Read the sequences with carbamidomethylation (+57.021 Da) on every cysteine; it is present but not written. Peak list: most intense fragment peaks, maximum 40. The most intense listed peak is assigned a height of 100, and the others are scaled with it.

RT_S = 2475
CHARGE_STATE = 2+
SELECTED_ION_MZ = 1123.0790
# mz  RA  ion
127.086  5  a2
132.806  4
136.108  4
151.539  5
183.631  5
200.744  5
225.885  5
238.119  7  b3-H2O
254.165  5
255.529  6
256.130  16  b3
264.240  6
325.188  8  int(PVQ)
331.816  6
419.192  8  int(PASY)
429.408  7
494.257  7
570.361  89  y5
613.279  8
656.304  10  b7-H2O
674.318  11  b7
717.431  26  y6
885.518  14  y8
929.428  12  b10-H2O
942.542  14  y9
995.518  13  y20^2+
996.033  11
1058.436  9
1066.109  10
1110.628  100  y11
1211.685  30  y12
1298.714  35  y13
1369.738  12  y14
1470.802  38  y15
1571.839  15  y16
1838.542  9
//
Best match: GPTPASYTTASTPAGPAFPVQVK
Estimated confidence: very strong
Alternative assignments: n/a
Modifications: none | Elemental formula: C102H157N25O32 | Share of listed intensity explained: 80% | Cleavages seen: 11 of 22 | Precursor neutral mass: 2244.143 Da | Stretches of unproven order: G1-T3, P4-Y7, P13-A14, P16-A17, P19-K23

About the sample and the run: The analysed material came from Homo sapiens. Fragmentation by HCD.